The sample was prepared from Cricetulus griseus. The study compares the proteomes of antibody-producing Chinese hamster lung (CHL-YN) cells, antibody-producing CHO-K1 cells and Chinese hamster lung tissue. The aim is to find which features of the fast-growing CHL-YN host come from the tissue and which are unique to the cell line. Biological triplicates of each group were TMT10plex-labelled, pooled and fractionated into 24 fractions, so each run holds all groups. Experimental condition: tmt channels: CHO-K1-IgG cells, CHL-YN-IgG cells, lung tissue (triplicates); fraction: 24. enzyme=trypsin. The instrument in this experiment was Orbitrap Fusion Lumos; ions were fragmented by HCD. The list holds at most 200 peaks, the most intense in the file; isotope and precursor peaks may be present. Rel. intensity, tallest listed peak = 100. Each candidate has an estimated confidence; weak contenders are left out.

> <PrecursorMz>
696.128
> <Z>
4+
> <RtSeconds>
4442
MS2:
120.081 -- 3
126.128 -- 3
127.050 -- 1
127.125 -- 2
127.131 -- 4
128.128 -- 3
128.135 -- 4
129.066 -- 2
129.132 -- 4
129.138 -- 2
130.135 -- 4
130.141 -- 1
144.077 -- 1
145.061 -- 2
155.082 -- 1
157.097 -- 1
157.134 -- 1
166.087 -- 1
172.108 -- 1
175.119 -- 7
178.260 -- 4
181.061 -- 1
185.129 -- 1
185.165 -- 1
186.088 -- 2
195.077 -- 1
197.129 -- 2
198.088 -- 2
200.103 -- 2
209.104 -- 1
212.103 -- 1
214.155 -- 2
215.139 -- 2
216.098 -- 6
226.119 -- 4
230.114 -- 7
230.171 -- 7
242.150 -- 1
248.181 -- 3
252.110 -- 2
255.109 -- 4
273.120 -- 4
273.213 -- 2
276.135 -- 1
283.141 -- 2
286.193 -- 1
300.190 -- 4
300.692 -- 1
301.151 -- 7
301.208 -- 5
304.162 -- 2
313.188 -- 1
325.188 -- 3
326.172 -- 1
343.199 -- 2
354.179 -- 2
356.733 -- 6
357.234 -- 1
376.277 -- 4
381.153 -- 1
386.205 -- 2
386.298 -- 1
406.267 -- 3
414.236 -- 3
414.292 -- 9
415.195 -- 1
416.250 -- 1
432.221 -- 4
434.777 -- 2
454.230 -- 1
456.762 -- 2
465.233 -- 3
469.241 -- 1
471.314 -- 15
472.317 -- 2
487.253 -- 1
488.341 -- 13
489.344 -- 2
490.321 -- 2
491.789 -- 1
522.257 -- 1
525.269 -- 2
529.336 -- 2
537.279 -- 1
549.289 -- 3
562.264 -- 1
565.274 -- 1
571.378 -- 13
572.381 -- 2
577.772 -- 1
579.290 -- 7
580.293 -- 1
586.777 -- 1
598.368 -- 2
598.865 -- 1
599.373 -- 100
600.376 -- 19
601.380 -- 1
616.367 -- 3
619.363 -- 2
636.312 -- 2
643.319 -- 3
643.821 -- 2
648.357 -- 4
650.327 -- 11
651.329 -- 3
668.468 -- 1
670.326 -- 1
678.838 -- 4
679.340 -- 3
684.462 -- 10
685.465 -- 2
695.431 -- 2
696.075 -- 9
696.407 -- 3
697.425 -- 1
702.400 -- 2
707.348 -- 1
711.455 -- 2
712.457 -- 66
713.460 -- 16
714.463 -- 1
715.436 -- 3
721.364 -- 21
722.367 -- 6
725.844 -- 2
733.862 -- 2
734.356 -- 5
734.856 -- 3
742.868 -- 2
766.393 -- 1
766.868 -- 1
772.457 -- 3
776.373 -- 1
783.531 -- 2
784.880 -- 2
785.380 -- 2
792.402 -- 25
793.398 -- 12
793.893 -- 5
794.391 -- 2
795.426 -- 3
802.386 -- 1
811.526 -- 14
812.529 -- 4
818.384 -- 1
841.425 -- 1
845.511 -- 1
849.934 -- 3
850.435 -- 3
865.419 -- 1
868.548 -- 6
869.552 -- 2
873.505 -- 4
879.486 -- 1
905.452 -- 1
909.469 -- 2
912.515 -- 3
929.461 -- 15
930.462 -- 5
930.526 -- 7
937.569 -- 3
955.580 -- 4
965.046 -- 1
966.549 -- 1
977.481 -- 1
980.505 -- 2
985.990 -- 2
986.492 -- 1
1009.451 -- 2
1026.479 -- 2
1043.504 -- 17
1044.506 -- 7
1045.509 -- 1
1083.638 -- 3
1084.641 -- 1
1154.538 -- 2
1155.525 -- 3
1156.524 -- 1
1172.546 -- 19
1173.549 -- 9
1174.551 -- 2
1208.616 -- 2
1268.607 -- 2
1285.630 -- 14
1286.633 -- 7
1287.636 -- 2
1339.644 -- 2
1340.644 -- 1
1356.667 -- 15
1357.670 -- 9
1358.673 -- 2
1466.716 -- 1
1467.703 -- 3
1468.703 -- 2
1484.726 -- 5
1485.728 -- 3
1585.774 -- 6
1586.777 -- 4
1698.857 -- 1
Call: (tmt)-ALGQLVGSQLTQALENHAAAFQER, probability 0.99
PTMs: a TMT 6/10/11-plex tag on the N-terminus; Formula: C118[13C]4H198N35[15N]O38; Measured neutral mass: 2780.483 Da; Order not shown by the fragments: none
Fragment matches: y1 at 175.119 | y2 at 304.162 | y3 at 432.221 | y4 at 579.290 | y5 at 650.327 | y6 at 721.364 | y7 at 792.402 | y8 at 929.461 | y8 2+ at 465.233 | y9 at 1043.504 | y9 2+ at 522.257 | y10 at 1172.546 | y10 2+ at 586.777 | y11 at 1285.630 | y11 2+ at 643.319 | y12 at 1356.667 | y12 2+ at 678.838 | y13 at 1484.726 | y13 2+ at 742.868 | y14 at 1585.774 | y15 at 1698.857 | y15 2+ at 849.934 | y18 2+ at 985.990 | b1 at 301.208 | b2 at 414.292 | b3 at 471.314 | b4 at 599.373 | b5 at 712.457 | b6 at 811.526 | b7 at 868.548 | b8 at 955.580 | b9 at 1083.638 | y3-NH3 at 415.195 | y4-NH3 at 562.264 | y9-NH3 at 1026.479 | y10-H2O at 1154.538 | y10-NH3 at 1155.525 | y10-H2O 2+ at 577.772 | y11-NH3 at 1268.607 | y12-NH3 at 1339.644 | y12-NH3 2+ at 670.326 | y13-H2O at 1466.716 | y13-NH3 at 1467.703 | y13-H2O 2+ at 733.862 | y13-NH3 2+ at 734.356 | y14-NH3 2+ at 784.880 | y15-NH3 2+ at 841.425 | y16-NH3 2+ at 905.452 | y18-NH3 2+ at 977.481 | b8-H2O at 937.569 | a1 at 273.213 | a2 at 386.298 | a4 at 571.378 | a5 at 684.462 | a6 at 783.531 | int GS-H2O at 127.050 | int GS at 145.061 | int VG at 157.097 | int AL-CO at 157.134 | int QA-CO at 172.108 | int AL at 185.129 | int GQ at 186.088 | int LT-H2O at 197.129 | int SQ-H2O at 198.088 | int QA at 200.103 | int HA at 209.104 | int TQ-H2O at 212.103 | int QL-CO at 214.155 | int LT at 215.139 | int SQ at 216.098 | int TQ at 230.114 | int QL at 242.150 | int NH at 252.110 | int GSQ-H2O at 255.109 | int GSQ at 273.120 | int FQ at 276.135 | int TQA-H2O at 283.141 | int TQA at 301.151 | int QAL at 313.188 | int QLT-H2O at 325.188 | int QLT at 343.199 | int ENH at 381.153 | int GSQL at 386.205 | int LTQA at 414.236 | immonium F at 120.081 | cleaved tag at 230.171 | reporter ion at 126.128 | reporter ion at 127.125 | reporter ion at 127.131 | reporter ion at 128.128 | reporter ion at 128.135 | reporter ion at 129.132 | reporter ion at 129.138 | reporter ion at 130.135 | reporter ion at 130.141 | b3 M+1 at 472.317 | a4 M+1 at 572.381 | y4 M+1 at 580.293 | b4 M+1 at 600.376 | b4 M+2 at 601.380 | y11 2+ M+1 at 643.821 | y5 M+1 at 651.329 | y12 2+ M+1 at 679.340 | a5 M+1 at 685.465 | b5 M+1 at 713.460 | b5 M+2 at 714.463 | y6 M+1 at 722.367 | y13-NH3 2+ M+1 at 734.856 | y14-NH3 2+ M+1 at 785.380 | b6 M+1 at 812.529 | y15 2+ M+1 at 850.435 | b7 M+1 at 869.552 | y8 M+1 at 930.462 | y18 2+ M+1 at 986.492 | y9 M+1 at 1044.506 | y9 M+2 at 1045.509 | b9 M+1 at 1084.641 | y10-NH3 M+1 at 1156.524 | y10 M+1 at 1173.549 | y10 M+2 at 1174.551 | y11 M+1 at 1286.633 | y11 M+2 at 1287.636 | y12-NH3 M+1 at 1340.644 | y12 M+1 at 1357.670 | y12 M+2 at 1358.673 | y13-NH3 M+1 at 1468.703 | y13 M+1 at 1485.728 | y14 M+1 at 1586.777